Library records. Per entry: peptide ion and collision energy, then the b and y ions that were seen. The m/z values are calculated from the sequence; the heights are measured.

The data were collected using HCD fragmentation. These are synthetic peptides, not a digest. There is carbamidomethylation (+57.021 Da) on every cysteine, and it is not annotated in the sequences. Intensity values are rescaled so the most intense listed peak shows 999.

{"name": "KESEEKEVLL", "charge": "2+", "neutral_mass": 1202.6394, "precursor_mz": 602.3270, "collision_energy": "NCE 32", "mz": [132.102, 245.186, 258.145, 430.703, 474.219, 480.238, 536.780, 601.392, 603.262, 731.357, 860.400, 946.509, 959.468, 1072.552, 1075.552], "intensity": [258, 699, 280, 314, 147, 683, 458, 99, 473, 314, 451, 682, 999, 210, 158], "ion": ["y1", "y2", "b2", "b7^2", "b4", "b8^2", "b9^2", "y5", "b5", "b6", "b7", "y8", "b8", "b9", "y9"]}

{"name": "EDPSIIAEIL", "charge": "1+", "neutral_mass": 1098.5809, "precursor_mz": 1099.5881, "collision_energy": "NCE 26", "mz": [245.077, 245.186, 342.130, 374.229, 429.162, 445.266, 542.246, 558.350, 655.330, 671.434, 726.367, 855.409, 968.494], "intensity": [6, 12, 8, 8, 34, 11, 257, 72, 558, 8, 500, 999, 613], "ion": ["b2", "y2", "b3", "y3", "b4", "y4", "b5", "y5", "b6", "y6", "b7", "b8", "b9"]}

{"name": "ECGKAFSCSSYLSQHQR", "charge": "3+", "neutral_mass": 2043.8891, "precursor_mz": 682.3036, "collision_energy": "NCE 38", "mz": [175.119, 220.622, 290.081, 303.178, 384.709, 440.236, 466.241, 568.295, 655.327, 693.302, 768.411, 931.474, 1018.506, 1105.538, 1352.601], "intensity": [426, 61, 124, 255, 80, 335, 68, 155, 999, 62, 645, 356, 270, 176, 85], "ion": ["y1", "y3^2", "b2", "y2", "y6^2", "y3", "y7^2", "y4", "y5", "b6", "y6", "y7", "y8", "y9", "y11"]}

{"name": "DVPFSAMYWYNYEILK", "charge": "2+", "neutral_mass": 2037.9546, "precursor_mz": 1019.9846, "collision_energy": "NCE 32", "mz": [147.113, 215.103, 260.197, 312.155, 373.281, 502.324, 617.293, 665.387, 748.333, 779.430, 911.397, 942.493, 1128.572, 1291.636, 1422.676, 1493.713, 1580.745], "intensity": [370, 151, 435, 193, 340, 374, 71, 334, 54, 565, 59, 826, 999, 872, 418, 196, 372], "ion": ["y1", "b2", "y2", "b3", "y3", "y4", "b6", "y5", "b7", "y6", "b8", "y7", "y8", "y9", "y10", "y11", "y12"]}

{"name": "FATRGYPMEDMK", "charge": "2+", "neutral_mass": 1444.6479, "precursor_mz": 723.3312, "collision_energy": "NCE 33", "mz": [147.113, 219.113, 278.153, 320.160, 348.677, 393.180, 397.203, 462.723, 476.262, 522.223, 527.245, 533.283, 584.758, 614.278, 649.797, 653.263, 696.346, 750.316, 793.399, 924.440, 970.401, 1053.482, 1168.509, 1227.550, 1298.587, 1299.550], "intensity": [398, 47, 653, 12, 18, 138, 80, 25, 54, 55, 24, 27, 55, 12, 17, 25, 318, 144, 18, 125, 39, 179, 999, 13, 16, 117], "ion": ["y1", "b2", "y2", "b3", "b6^2", "y3", "b7^2", "b8^2", "b4", "y4", "b9^2", "b5", "b10^2", "y10^2", "y11^2", "y5", "b6", "y6", "b7", "b8", "y8", "b9", "b10", "y10", "y11", "b11"]}